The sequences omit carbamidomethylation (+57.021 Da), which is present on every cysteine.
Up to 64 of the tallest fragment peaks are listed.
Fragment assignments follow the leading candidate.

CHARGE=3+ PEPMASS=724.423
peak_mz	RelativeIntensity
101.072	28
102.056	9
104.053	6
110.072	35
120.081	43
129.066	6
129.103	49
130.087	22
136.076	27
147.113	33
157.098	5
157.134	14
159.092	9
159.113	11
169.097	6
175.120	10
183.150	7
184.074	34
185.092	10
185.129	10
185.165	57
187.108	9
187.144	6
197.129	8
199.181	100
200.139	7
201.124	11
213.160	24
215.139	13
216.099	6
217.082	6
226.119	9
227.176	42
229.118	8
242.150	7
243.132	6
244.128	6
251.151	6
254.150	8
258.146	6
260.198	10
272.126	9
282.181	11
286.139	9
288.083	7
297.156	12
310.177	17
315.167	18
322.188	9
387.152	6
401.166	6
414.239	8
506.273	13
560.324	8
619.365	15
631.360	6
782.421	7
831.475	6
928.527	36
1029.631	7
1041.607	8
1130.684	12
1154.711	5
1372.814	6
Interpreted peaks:
147.113 → y1 +K
310.177 → y2 +Y
560.324 → y4 +HL
631.360 → y5 +A
831.475 → y7 +SI
928.527 → y8 +P
1041.607 → y9 +L
213.160 → b2 +LV
129.103 → y1-H2O
130.087 → y1-NH3
282.181 → b3-H2O
185.165 → a2
322.188 → internal IAH
506.273 → internal PSIAH
102.056 → imm(E)
110.072 → imm(H)
136.076 → imm(Y)
Leading candidate: LVSVTTTSEVLLPSIAHLYK
Match confidence: 90%
Explained intensity: 38% | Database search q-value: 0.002 | Species: Neurospora crassa | Neutral mass: 2170.247 Da

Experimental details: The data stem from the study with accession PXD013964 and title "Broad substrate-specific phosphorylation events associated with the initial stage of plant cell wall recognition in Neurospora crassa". Species: Neurospora crassa. Sample conditions: strain: FGSC 2489; genotype: wild type; medium: Vogel's salts, pre-grown on 2% sucrose; treatment: D-galacturonic acid + L-rhamnose; dose: 1 mM each; time: 2 minute. Protease used: trypsin. Measurements were performed with Q Exactive as the instrument.